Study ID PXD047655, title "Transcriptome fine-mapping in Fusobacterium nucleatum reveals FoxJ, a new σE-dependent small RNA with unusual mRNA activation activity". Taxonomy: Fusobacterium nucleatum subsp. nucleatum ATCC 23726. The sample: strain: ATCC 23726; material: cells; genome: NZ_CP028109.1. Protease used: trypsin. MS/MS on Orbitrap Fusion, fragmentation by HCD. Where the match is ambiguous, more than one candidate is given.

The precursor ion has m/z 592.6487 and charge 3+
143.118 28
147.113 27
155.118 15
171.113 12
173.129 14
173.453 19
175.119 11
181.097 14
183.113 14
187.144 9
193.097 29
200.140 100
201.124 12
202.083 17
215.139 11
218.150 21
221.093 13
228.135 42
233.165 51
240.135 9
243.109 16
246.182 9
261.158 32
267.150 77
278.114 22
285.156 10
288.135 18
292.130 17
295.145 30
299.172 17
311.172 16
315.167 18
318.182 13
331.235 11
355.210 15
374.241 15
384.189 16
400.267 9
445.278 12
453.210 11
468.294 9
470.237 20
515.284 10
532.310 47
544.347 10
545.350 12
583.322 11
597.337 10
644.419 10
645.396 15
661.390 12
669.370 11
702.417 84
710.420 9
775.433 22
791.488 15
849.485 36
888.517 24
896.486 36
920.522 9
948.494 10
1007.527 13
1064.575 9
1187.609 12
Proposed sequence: NIANGIEGSAFGISNLAK
Posterior probability: 0.99
Modifications: none
Matched intensity: 42%
Backbone bonds with an ion: 14 of 17
Protein match: Hep/Hag repeat protein (HMPREF0397_0351, D5RAW6)
Species: Fusobacterium nucleatum
Order not shown by the fragments: N1-I2, N4-G5, G8-S9
Peak annotations:
147.11 → y1
218.15 → y2
331.24 → y3
445.28 → y4
532.31 → y5
645.40 → y6
702.42 → y7
849.49 → y8
920.52 → y9
1064.58 → y11
228.14 → b2
299.17 → b3
470.24 → b5
583.32 → b6
201.12 → y2-17
515.28 → y5-17
453.21 → b5-17
200.14 → a2
243.11 → int(ANG)
285.16 → int(NGI)
315.17 → int(ISN)
318.18 → int(FGI)